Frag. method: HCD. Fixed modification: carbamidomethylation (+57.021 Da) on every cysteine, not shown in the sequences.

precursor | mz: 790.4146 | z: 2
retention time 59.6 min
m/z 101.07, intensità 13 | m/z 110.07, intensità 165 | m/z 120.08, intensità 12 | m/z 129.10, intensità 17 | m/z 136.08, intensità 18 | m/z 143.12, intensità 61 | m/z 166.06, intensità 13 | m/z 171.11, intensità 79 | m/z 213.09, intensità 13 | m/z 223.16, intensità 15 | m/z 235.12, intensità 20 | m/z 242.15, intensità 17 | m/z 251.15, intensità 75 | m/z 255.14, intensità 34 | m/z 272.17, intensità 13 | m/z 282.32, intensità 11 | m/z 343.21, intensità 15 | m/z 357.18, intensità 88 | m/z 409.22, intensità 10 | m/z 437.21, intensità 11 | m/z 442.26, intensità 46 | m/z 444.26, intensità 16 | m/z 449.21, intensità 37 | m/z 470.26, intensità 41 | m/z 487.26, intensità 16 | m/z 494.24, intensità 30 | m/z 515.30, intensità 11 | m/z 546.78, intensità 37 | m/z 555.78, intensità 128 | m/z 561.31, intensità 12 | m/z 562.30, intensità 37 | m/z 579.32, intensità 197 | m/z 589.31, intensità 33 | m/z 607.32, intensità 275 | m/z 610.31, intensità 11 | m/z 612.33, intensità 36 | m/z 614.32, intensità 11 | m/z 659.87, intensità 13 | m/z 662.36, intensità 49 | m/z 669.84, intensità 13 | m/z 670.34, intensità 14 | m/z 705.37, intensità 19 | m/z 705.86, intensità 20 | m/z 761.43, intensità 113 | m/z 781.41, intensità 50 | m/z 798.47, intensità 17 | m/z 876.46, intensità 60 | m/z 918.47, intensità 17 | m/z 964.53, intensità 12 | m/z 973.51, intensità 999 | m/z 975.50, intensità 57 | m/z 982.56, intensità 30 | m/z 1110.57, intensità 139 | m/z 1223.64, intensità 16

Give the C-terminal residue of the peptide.
Arginine [R].

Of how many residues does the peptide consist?
The peptide has 15 residues.

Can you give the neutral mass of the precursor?
1578.815 Da, where the mass equals 2 times (m/z − 1.00728).

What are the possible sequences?
1. GLADLHPDVFATAPR - secure, 99%

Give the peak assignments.
mz,ion
110.07,immonium H
120.08,immonium F
143.12,a2
171.11,b2
213.09,int. PD
223.16,int. LH-CO
235.12,int. HP
242.15,b3
251.15,int. LH
255.14,y2-NH3
272.17,y2
343.21,y3
357.18,b4
437.21,int. ADLH
442.26,a5
444.26,y4
449.21,int. HPDV
470.26,b5
487.26,y9²⁺
515.30,y5
546.78,y10-H2O²⁺
555.78,y10²⁺
579.32,a6
589.31,b6-H2O
607.32,b6
610.31,b12-H2O²⁺
612.33,y11²⁺
662.36,y6
669.84,y12²⁺
670.34,y12²⁺ isotope
705.37,y13²⁺
761.43,y7
781.41,parent-H2O²⁺
876.46,y8
918.47,b9
973.51,y9
1110.57,y10
1223.64,y11

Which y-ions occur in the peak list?
y2, y3, y4, y5, y6, y7, y8, y9, y10, y11, y12 and y13.

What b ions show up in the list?
b2, b3, b4, b5, b6 and b9.